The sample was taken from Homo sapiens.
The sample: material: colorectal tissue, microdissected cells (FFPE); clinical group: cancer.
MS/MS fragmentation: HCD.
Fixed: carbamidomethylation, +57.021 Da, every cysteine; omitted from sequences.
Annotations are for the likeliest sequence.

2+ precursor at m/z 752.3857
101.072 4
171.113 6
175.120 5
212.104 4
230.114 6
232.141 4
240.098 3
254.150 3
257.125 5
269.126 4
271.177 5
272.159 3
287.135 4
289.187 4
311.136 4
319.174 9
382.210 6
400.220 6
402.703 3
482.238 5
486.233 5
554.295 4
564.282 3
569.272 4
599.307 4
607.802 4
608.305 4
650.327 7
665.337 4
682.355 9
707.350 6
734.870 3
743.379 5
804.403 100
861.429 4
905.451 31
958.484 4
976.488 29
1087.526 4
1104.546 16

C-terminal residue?
R (arginine).

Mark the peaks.
175.120 is y1 +R, 232.141 is y2 +G, 319.174 is y3 +S, 482.238 is y4 +Y, 650.327 is y6 +PA, 707.350 is y7 +G, 804.403 is y8 +P, 402.703 is y8(2+), 905.451 is y9 +T, 976.488 is y10 +A, 1104.546 is y11 +Q, 171.113 is b2 +IG, 272.159 is b3 +T, 400.220 is b4 +Q, 958.484 is y10-H2O, 1087.526 is y11-NH3, 607.802 is y12-H2O(2+), 254.150 is b3-H2O, 382.210 is b4-H2O, 682.355 is b7-H2O, 743.379 is prec-H2O(2+), 212.104 is int. TQ-H2O, 230.114 is int. TQ, 257.125 is int. QQ, 269.126 is int. GTQ-H2O, 287.135 is int. GTQ, 486.233 is int. PGPAY, 101.072 is imm(Q), 608.305 is y12-H2O(2+)+i

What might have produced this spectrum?
IGTQQATPGPAYSGR (confident, 99%)

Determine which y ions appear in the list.
y1, y2, y3, y4, y6, y7, y8, y9, y10 and y11.

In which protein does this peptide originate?
Cell adhesion molecule CEACAM5 (CEACAM5, P06731), residues 84 to 98; the same sequence is also encoded elsewhere (other genes: 1).

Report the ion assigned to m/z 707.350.
You are looking at y7 at m/z 707.350, which corresponds to the last 7 residues (GPAYSGR), charge 1+.